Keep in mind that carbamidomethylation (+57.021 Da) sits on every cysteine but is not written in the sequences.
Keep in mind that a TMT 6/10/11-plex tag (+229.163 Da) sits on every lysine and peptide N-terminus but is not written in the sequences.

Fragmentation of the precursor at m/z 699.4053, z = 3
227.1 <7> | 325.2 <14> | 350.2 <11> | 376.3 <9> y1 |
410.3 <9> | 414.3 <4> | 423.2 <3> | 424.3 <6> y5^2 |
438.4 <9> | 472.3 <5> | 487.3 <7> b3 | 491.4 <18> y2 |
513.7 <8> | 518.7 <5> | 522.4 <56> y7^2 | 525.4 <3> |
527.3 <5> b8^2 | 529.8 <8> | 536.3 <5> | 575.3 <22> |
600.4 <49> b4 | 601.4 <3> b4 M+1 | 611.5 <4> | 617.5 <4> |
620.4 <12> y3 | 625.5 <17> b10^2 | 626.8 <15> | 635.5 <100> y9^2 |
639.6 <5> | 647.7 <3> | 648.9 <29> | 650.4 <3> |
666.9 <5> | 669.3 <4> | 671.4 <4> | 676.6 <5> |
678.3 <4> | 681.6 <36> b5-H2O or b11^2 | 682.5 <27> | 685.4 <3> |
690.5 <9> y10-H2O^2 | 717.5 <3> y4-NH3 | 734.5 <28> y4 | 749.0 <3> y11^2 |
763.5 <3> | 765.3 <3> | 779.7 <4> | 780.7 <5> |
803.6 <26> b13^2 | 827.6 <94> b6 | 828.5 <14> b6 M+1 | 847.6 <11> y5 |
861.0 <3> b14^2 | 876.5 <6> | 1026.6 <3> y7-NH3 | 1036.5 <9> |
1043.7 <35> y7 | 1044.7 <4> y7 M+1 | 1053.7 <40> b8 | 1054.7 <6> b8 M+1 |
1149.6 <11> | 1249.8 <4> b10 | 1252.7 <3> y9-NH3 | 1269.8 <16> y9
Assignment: GTVIVQPEPVLNEDK (secure, 99%)
Modified residues: only the fixed ones
Formula: C88[13C]8H160N20[15N]2O29
Monoisotopic mass: 2095.1931 Da
Mass error: +0.5 ppm
Explained intensity: 70%
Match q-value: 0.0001
Protein match: Transcriptional regulator ATRX (ATRX, P46100)
Location: 124-138
Taxon: Homo sapiens
Residues the ladder does not order: G1-V3, V5-Q6, P7-E8, P9-V10

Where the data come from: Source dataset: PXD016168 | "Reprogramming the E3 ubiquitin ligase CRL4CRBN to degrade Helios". Sample origin: Homo sapiens. Recorded for this sample: run type: fraction series; strain: Jurkat; material: cells; health: T-cell acute lymphoblastic leukemia cell line; time: 4 hours; tmt channels: vehicle (DMSO) x3, ALV1 1 µM, ALV2 1 µM; fraction: 21. Protease used: trypsin. Measured on Orbitrap Fusion Lumos (CID). Low-resolution MS/MS; allow 0.5 m/z on fragment masses.